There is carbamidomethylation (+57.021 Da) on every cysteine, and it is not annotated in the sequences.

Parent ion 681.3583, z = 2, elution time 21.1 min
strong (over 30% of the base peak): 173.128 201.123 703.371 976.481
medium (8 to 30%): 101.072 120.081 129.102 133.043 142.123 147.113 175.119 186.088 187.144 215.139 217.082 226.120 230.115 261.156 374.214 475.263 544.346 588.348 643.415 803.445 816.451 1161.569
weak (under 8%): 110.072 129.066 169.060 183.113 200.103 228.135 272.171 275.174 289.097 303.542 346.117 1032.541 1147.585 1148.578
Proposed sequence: LTDTQCVGLLNK (0.99)
Chemical formula: C57H100N16O20S
Calculated monoisotopic mass: 1360.7021 Da
Error: -0.0 ppm
Bonds covered: 6 of 11
Organism: Anncaliia algerae
Observed mass: 1360.702 Da
Residues whose order the peaks leave open: L1-T2, D3-Q5, G8-L10
Ion assignments:
129.102,y1-H2O
187.144,a2
261.156,y2
215.139,b2
803.445,y7
544.346,y5
101.072,imm. Q
147.113,y1
133.043,imm. C(cam)
643.415,y6
1147.585,y10

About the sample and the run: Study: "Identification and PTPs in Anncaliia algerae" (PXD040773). Sample from Anncaliia algerae. Experimental condition: material: purified polar tubes from germinated spores; extract: total extract: 2.5% SDS with 100 mM DTT. Digestion of the proteins employed trypsin. Setup: Q Exactive HF, HCD.